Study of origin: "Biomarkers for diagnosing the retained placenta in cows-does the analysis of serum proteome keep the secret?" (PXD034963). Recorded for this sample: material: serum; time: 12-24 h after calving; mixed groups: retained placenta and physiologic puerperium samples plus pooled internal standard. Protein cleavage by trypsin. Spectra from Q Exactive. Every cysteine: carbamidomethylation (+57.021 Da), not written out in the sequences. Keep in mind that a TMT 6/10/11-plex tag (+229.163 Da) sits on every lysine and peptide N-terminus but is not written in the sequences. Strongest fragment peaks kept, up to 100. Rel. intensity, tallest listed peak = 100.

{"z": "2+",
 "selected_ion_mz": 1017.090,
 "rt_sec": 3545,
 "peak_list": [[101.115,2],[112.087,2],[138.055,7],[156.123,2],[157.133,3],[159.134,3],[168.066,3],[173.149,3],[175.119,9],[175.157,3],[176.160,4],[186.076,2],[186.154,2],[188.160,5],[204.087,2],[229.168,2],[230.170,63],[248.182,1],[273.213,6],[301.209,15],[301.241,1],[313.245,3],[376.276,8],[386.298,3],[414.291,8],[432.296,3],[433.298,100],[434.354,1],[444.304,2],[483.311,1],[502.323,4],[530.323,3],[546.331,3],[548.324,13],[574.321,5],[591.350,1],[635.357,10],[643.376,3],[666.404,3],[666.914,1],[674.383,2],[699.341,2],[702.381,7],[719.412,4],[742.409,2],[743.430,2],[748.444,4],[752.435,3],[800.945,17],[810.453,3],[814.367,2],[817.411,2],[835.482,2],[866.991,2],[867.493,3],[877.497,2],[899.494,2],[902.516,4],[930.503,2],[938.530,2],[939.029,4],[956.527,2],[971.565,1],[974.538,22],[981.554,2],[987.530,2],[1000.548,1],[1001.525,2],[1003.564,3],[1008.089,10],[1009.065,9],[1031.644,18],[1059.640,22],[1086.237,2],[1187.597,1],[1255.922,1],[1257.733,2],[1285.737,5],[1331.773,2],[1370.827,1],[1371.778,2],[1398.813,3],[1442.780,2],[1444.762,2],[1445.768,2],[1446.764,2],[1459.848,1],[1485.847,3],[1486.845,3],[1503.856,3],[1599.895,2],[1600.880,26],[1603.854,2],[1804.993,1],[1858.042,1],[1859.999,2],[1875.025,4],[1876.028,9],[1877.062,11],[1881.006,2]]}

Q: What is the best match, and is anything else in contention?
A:
1) ALCQKPEISN(deam)GK [0.99]

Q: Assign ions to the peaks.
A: 230.170 intact tag, 273.213 a(1), 301.209 b(1), 376.276 y(1), 386.298 a(2), 414.291 b(2), 433.298 y(2), 546.331 a(3), 548.324 y(3), 574.321 b(3), 635.357 y(4), 643.376 b(7)^2+, 666.404 y(8)^2+, 674.383 a(4), 702.381 b(4), 743.430 b(9)^2+, 748.444 y(5), 800.945 b(10)^2+, 810.453 y(10)^2+, 866.991 y(11)^2+, 867.493 y(11)^2+ M+1, 877.497 y(6), 956.527 y(7)-H2O, 974.538 y(7), 1008.089 parent-H2O^2+, 1031.644 a(5), 1059.640 b(5), 1257.733 a(7), 1285.737 b(7), 1331.773 y(8), 1370.827 a(8), 1398.813 b(8), 1459.848 y(9), 1485.847 b(9), 1486.845 b(9) M+1, 1600.880 b(10)

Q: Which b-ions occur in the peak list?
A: b1, b2, b3, b4, b5, b7, b8, b9 and b10.